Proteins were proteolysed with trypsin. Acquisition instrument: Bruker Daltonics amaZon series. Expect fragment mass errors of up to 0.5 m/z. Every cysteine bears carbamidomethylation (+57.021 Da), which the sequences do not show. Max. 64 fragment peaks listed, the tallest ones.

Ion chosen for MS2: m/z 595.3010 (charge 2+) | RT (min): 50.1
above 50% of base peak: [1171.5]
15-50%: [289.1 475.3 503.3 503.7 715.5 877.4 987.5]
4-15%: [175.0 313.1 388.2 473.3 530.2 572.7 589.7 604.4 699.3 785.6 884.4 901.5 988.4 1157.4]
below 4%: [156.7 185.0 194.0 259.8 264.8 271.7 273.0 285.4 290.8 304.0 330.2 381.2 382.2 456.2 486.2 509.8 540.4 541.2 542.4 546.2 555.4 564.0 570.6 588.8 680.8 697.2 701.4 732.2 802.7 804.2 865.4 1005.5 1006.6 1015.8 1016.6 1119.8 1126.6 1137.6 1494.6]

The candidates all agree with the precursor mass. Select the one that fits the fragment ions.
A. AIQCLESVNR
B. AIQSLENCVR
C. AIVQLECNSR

Pick A, AIQCLESVNR. Count of matched b and y ions: 15 for A, 7 for B and 5 for C.

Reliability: 0.99
Peaks accounted for:
175.0	y1
185.0	b2
289.1	y2
313.1	b3
388.2	y3
456.2	b4-NH3
473.3	b4
475.3	y4
503.3	y8 2+
604.4	y5
697.2	b6-H2O
699.3	y6-H2O
715.5	b6
877.4	y7
884.4	b8-NH3
901.5	b8
987.5	a9 or y8-H2O
1005.5	y8